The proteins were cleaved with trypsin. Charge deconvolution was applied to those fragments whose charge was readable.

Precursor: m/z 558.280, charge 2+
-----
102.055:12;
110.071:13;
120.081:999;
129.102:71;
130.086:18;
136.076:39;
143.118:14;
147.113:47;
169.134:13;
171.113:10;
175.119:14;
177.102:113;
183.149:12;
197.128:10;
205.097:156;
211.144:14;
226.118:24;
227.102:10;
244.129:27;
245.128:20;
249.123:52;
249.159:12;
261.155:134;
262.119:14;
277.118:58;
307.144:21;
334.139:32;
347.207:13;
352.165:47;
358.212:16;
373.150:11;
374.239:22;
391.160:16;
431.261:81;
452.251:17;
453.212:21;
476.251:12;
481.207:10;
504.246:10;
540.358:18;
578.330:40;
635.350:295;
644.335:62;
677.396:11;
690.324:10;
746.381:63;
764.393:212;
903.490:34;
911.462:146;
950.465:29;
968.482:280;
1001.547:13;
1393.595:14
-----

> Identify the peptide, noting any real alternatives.
FGFEGFGINK (99%)

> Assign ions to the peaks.
102.055 E immonium | 120.081 F immonium | 129.102 y1-H2O | 130.086 y1-NH3 | 143.118 GI-CO internal | 147.113 y1 | 171.113 GI internal | 177.102 a2 | 205.097 b2 | 244.129 y2-NH3 | 249.123 FE-CO internal | 261.155 y2 | 262.119 GFG internal | 277.118 FE internal | 334.139 GFE internal | 352.165 b3 | 374.239 y3 | 391.160 GFEG internal | 431.261 y4 | 453.212 a4 | 481.207 b4 | 578.330 y5 | 635.350 y6 | 746.381 y7-H2O | 764.393 y7 | 911.462 y8 | 950.465 y9-H2O | 968.482 y9

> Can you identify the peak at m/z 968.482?
It is y9 at m/z 968.482: the last 9 residues (GFEGFGINK), charge 1+.

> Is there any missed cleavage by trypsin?
No.

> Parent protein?
RNA helicase (LOC104211157, A0A1U7V0G0, Nicotiana sylvestris), residues 6 to 15 (not unique: other genes encoding it, 1).